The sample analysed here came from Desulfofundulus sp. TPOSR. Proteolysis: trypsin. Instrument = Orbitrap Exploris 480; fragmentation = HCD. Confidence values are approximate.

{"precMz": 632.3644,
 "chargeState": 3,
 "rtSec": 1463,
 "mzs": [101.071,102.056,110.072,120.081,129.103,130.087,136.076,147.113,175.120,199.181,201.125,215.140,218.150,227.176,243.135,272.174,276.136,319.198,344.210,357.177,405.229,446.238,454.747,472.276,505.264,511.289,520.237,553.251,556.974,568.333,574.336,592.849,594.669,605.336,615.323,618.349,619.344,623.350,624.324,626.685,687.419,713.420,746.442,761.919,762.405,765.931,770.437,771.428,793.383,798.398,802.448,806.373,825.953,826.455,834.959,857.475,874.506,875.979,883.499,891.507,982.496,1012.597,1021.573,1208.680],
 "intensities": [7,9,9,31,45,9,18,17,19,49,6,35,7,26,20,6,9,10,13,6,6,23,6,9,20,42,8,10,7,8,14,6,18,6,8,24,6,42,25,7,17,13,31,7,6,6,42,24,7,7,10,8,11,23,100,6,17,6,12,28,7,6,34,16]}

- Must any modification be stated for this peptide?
  No, none to report.

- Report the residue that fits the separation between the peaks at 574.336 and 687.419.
  Peak-to-peak difference 113.083; matches leucine or isoleucine (L/I), residue mass 113.084.

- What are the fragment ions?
  102.056 -> Imm-E | 175.120 -> y1 | 199.181 -> a2 | 227.176 -> b2 | 344.210 -> y6²⁺ | 357.177 -> int LEN | 446.238 -> y4 | 556.974 -> y15³⁺ | 574.336 -> y5 | 594.669 -> y16³⁺ | 626.685 -> precursor-NH3³⁺ | 687.419 -> y6 | 713.420 -> y13²⁺ | 761.919 -> y14-NH3²⁺ | 770.437 -> y14²⁺ | 802.448 -> y7 | 825.953 -> y15-H2O²⁺ | 826.455 -> y15-NH3²⁺ | 834.959 -> y15²⁺ | 883.499 -> b8 | 891.507 -> y16²⁺ | 1012.597 -> y9 | 1208.680 -> b11

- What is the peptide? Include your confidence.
  LLENGTRVPIDLKVGDR 99%